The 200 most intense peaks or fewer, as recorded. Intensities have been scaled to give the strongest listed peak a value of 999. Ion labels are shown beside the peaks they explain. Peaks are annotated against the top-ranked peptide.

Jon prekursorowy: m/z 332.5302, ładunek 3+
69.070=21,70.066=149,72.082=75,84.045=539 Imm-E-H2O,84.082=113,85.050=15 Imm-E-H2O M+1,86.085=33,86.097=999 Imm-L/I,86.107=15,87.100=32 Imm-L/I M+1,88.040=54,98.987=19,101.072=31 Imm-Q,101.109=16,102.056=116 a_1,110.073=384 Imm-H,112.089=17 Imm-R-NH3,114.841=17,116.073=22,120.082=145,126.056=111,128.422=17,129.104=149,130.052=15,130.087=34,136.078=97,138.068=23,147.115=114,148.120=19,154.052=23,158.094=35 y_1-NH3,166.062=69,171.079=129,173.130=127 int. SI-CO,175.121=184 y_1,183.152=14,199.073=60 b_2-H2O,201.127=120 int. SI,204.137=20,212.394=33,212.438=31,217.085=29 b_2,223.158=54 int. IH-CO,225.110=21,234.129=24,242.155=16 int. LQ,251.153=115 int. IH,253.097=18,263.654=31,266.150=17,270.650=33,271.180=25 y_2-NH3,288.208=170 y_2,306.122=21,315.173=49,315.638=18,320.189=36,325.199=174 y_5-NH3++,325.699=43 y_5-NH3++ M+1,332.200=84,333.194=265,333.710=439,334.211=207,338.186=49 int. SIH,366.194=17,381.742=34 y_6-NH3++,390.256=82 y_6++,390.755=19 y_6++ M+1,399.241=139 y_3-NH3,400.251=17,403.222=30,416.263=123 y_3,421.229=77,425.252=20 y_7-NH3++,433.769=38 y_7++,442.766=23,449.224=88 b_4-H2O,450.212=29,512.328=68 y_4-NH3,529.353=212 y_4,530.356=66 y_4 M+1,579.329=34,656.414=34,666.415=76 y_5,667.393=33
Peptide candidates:
- ESIHLQLR (0.99)
Modified residues: none | Formula: C43H74N14O13 | Calculated monoisotopic mass: 994.5560 Da | Error: +12.8 ppm | Matched intensity: 58% | Bond coverage: 7 of 7 | Precursor neutral mass: 994.569 Da

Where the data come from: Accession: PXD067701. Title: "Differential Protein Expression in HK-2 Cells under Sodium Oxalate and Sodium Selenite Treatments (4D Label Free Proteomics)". Sample from Homo sapiens. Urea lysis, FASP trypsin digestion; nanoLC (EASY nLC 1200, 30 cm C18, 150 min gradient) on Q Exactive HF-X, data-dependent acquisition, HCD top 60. Recorded for this sample: strain: HK-2; material: cells. The enzyme used for digestion was trypsin. These are HCD spectra.